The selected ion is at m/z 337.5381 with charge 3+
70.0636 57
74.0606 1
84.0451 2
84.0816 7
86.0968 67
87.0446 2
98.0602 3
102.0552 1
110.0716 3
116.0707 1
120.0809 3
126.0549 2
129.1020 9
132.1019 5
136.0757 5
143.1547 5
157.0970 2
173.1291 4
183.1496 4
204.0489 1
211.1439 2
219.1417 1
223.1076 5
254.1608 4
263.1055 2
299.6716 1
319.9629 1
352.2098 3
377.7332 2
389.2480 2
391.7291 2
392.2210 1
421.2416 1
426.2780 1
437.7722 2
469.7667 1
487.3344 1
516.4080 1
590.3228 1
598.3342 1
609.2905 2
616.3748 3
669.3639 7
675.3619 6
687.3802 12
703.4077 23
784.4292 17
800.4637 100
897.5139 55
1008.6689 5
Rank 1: IPPSERKAL (prob. 99%)
Mods: none
Formula: C45H79N13O13
Monoisotopic mass: 1009.5920 Da
Error: +0.4 ppm
Explained intensity: 76%
Cleavages seen: 6 of 8
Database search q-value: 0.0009
Protein match: NEDD8 ultimate buster 1 (NUB1, Q9Y5A7)
Precursor neutral mass: 1009.592 Da
Stretches of unproven order: R6-A8
Marked peaks: y1 132.1019, y4 487.3344, y5 616.3748, y6 703.4077, y6 2+ 352.2098, y7 800.4637, y8 897.5139, b2 211.1439, y7-H2O 2+ 391.7291, y7-NH3 2+ 392.2210, a2 183.1496, internal PSERK 598.3342, internal PSERKA 669.3639, P immonium 70.0636, E-H2O immonium 84.0451, K-NH3 immonium 84.0816, L/I immonium 86.0968, E immonium 102.0552

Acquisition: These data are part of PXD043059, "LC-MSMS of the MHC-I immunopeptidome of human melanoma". Taxon: Homo sapiens. Experimental condition: extract: MHC class I immunoprecipitated peptides. Note that the peptides were measured with no protease digestion. Data were collected on orbitrap.